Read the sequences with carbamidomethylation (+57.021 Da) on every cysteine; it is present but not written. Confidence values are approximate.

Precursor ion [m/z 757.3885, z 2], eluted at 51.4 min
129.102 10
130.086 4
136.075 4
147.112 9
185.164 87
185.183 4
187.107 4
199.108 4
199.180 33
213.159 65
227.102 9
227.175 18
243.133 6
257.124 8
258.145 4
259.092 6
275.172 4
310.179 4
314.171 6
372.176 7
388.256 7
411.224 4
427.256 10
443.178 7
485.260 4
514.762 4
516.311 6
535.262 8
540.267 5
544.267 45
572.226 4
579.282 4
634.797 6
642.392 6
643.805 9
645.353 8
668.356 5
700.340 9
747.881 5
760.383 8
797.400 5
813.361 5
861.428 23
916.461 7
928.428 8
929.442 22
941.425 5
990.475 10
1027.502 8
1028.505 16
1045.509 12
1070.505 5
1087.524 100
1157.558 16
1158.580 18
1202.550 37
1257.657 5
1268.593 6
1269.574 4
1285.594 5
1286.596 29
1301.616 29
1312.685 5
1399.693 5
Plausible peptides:
  LVVDPETDEQLQK, very high
Elemental formula: C65H108N16O25
Calculated monoisotopic mass: 1512.7672 Da
Mass error: -3.1 ppm
Matched intensity: 61%
Cleavages seen: 11 of 12
Observed mass: 1512.762 Da
Order not shown by the fragments: L1-V2
Assignments:
1087.524,y9
185.164,a2
213.159,b2
544.267,y9++
1202.550,y10
1301.616,y11
861.428,y7
990.475,y8
129.102,y1-H2O
427.256,b4
227.102,int(PE)
147.112,y1
535.262,y9-H2O++
760.383,y6
645.353,y5
372.176,y6-NH3++
443.178,int(DPET)
388.256,y3
314.171,int(VVD)
516.311,y4
1070.505,y9-NH3
199.108,int(PE-CO)
258.145,y2-NH3
411.224,int(VVDP)
275.172,y2
130.086,y1-NH3

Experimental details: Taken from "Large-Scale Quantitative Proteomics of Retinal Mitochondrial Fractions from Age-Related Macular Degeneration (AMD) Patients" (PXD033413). Species of origin: Homo sapiens. Enzyme: trypsin. Acquired on Orbitrap Fusion Lumos.